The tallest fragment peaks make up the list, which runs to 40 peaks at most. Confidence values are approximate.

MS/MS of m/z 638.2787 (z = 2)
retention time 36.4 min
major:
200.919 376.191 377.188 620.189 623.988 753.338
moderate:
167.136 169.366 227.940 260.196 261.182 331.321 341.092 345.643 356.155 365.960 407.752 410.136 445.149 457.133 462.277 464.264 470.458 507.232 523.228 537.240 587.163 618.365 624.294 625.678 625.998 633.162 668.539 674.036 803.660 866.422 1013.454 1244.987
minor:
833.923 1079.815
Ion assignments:
| m/z | ion |
|---|---|
| 624.294 | y6 |
| 753.338 | y7 +Q[Deamidated] |
| 866.422 | y8 +I |
| 1013.454 | y9 +M[Oxidation] |
| 507.232 | y9^2 |
| 410.136 | b3 +N[Deamidated]FM[Oxidation] |
Putative peptide: N[Deamidated]FM[Oxidation]IQ[Deamidated]GGDFTK
Estimated probability: 60%

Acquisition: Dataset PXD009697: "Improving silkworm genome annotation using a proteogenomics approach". Derived from Bombyx mori. Peptides were produced with trypsin as the protease. The peptides were measured on LTQ Orbitrap.